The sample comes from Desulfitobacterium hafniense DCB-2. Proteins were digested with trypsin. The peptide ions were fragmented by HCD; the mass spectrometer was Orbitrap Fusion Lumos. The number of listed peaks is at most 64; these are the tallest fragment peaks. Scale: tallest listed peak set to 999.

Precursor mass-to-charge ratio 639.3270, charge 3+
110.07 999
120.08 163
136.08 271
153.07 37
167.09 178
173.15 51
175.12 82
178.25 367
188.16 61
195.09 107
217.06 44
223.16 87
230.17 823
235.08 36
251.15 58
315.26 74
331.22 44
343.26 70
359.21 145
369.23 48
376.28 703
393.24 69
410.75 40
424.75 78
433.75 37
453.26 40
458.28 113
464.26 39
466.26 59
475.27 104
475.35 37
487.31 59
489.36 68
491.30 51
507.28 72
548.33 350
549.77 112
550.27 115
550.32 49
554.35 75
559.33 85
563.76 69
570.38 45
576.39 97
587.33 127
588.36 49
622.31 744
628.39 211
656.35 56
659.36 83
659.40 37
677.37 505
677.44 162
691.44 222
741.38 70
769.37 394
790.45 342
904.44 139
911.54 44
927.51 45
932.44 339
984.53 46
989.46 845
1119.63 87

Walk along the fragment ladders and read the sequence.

With m/z 639.3270 and charge 3+, the precursor has a neutral mass of 1914.959 Da.

Series: y; read from: C-terminus; start: water plus a proton (19.018):
y1 376.28: +357.26 = K(+229.16)
y2 491.30: +115.02 = D
y3 548.33: +57.03 = G
y4 677.37: +129.04 = E
y5 790.45: +113.08 = L/I
y6 927.51: +137.06 = H
y7 984.53: +57.02 = G
Subtract the last y ion from the whole peptide (MH+): 931.44 = unidentified residues

b series, N-terminal end first, starting from the mass of a proton (1.007):
b1 393.24: +392.23 = Y with the terminal +229.16
b2 507.28: +114.04 = N
b3 622.31: +115.03 = D
b4 769.37: +147.06 = F
b5 932.44: +163.07 = Y
b6 989.46: +57.02 = G

Sequence matched: [TMT6plex]-YNDFYGHLEGDK[TMT6plex] (theoretical mass 1914.952 Da). The steps do not tell L from I, so the letters chosen there are not shown by the ladders.

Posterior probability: 0.99
What each peak is: 110.07 imm H | 120.08 imm F | 136.08 imm Y | 167.09 GH-CO internal | 195.09 GH internal | 223.16 HL-CO internal | 230.17 whole tag | 251.15 HL internal | 376.28 y1 | 393.24 b1 | 464.26 y6++ | 491.30 y2 | 507.28 b2 | 548.33 y3 | 563.76 b7++ | 622.31 b3 | 659.36 y4-H2O | 677.37 y4 | 741.38 a4 | 769.37 b4 | 790.45 y5 | 904.44 a5 | 927.51 y6 | 932.44 b5 | 984.53 y7 | 989.46 b6